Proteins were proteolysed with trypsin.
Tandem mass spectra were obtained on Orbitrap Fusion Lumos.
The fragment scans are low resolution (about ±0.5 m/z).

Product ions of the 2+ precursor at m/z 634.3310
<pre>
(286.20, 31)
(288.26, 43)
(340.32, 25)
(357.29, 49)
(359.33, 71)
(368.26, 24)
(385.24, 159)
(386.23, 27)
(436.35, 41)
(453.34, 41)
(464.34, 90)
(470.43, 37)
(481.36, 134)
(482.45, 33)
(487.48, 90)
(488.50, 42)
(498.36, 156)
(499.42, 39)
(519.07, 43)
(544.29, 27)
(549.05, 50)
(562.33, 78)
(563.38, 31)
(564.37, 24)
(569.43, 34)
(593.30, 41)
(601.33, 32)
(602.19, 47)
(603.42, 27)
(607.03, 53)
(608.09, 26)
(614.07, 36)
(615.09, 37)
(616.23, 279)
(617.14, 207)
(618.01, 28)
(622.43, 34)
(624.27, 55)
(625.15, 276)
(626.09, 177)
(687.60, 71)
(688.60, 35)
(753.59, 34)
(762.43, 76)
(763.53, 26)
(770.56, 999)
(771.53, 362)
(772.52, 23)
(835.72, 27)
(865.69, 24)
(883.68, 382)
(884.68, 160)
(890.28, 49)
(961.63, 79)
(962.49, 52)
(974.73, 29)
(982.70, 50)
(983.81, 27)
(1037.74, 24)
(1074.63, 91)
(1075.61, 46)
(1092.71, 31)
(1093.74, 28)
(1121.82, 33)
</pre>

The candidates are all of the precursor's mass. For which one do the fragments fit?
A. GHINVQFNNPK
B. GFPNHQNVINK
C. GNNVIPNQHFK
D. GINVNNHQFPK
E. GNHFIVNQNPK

It is C, GNNVIPNQHFK. b and y ions with a match: 1 for A, 1 for B, 10 for C, 8 for D and 3 for E.

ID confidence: 99%
Annotation: 770.56: y6 | 883.68: y7 | 982.70: y8 | 286.20: b3 | 385.24: b4 | 498.36: b5 | 974.73: b9 | 1121.82: b10 | 753.59: y6-NH3 | 368.26: b4-NH3 | 481.36: b5-NH3 | 357.29: a4 | 470.43: a5 | 386.23: b4 M+1 | 482.45: b5-NH3 M+1 | 499.42: b5 M+1 | 771.53: y6 M+1 | 884.68: y7 M+1 | 983.81: y8 M+1